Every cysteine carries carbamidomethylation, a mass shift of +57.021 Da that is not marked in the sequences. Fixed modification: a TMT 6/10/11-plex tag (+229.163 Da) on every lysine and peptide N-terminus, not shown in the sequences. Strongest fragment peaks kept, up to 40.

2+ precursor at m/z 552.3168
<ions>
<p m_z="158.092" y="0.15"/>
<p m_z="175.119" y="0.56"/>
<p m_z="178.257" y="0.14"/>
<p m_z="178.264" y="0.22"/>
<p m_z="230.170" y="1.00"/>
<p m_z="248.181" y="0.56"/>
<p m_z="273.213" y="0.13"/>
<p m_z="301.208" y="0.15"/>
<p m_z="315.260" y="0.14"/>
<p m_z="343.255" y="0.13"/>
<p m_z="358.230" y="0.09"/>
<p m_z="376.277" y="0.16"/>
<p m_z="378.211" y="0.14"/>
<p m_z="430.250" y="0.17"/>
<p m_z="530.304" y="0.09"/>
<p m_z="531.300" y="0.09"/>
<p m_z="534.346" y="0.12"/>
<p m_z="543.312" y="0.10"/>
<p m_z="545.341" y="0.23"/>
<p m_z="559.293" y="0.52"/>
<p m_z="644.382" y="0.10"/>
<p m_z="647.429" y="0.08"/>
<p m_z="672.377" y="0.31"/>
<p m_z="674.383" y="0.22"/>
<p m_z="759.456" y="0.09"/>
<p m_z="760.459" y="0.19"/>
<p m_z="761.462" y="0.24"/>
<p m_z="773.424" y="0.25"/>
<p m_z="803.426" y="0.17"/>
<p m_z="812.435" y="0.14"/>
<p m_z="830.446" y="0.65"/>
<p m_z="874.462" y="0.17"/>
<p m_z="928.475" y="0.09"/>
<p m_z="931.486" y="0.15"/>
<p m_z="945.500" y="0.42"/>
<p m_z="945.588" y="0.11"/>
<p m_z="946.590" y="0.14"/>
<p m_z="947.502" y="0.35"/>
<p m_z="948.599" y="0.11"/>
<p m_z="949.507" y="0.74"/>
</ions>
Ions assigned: 175.119 y(1) +R, 545.341 y(5), 674.383 y(6) +E, 803.426 y(7) +E, 301.208 b(1) +A, 430.250 b(2) +E, 559.293 b(3) +E, 672.377 b(4) +L, 773.424 b(5) +T, 830.446 b(6) +G, 158.092 y(1)-NH3, 812.435 b(6)-H2O, 273.213 a(1), 531.300 a(3), 644.382 a(4), 543.312 precursor-H2O++, 230.170 intact tag
Sequence: AEELTGVR (0.99)
Modifications: only the fixed ones
Elemental formula: C44[13C]4H83N12[15N]O16
Monoisotopic mass: 1102.6185 Da
Precursor error: +0.5 ppm
Share of listed intensity explained: 51%
Cleavages seen: 7 of 7
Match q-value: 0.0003
Measured neutral mass: 1102.619 Da
Residues whose order the peaks leave open: none

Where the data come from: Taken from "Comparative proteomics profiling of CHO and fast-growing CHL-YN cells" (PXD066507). Sample organism: Cricetulus griseus. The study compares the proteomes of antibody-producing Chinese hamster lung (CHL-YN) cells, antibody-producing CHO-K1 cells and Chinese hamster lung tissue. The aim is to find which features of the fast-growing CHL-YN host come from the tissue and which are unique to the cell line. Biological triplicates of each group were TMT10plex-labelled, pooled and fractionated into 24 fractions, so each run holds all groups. Experimental condition: tmt channels: CHO-K1-IgG cells, CHL-YN-IgG cells, lung tissue (triplicates); fraction: 24. Proteolysis: trypsin. Fragment spectra were generated by HCD and measured on Orbitrap Fusion Lumos.